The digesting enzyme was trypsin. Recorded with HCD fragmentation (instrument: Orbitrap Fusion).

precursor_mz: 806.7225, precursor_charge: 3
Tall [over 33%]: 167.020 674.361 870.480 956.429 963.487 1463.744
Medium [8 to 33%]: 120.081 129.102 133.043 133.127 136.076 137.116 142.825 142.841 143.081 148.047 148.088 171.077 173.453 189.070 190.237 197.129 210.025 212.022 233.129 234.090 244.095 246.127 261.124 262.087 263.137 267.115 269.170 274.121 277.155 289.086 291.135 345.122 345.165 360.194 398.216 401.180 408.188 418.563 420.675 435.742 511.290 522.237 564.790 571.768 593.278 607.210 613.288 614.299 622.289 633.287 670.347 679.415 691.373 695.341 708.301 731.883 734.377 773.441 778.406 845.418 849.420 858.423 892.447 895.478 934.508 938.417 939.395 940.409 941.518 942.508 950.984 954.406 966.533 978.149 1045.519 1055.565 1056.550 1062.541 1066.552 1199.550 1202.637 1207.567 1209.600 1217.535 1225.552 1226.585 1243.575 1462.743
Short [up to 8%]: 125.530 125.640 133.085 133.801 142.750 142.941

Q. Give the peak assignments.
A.
120.081,F immonium
133.043,a1
136.076,Y immonium
137.116,y1-H2O
234.090,a2
262.087,b2
269.170,y2
345.122,b3-H2O
360.194,internal-VPY
398.216,y3
420.675,b7-NH3(2+)
435.742,y7(2+)
511.290,y4
522.237,internal-PYFN
593.278,internal-PYFNA
607.210,b5
674.361,y5
731.883,y12(2+)
773.441,y6
870.480,y7
938.417,b8-H2O
939.395,b8-NH3
941.518,y8
956.429,b8
1055.565,y9
1202.637,y10
1462.743,y12
1463.744,y12 isotope

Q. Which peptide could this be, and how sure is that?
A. C[Carbamidomethyl]TTDENK[Label:13C(6)15N(2)]VPYFNAPVYLENK[Label:13C(6)15N(2)] 0.99

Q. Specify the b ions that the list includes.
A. b2, b5 and b8.

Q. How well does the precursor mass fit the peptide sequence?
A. Using the theoretical m/z of 806.7254, one obtains an error of -3.6 ppm.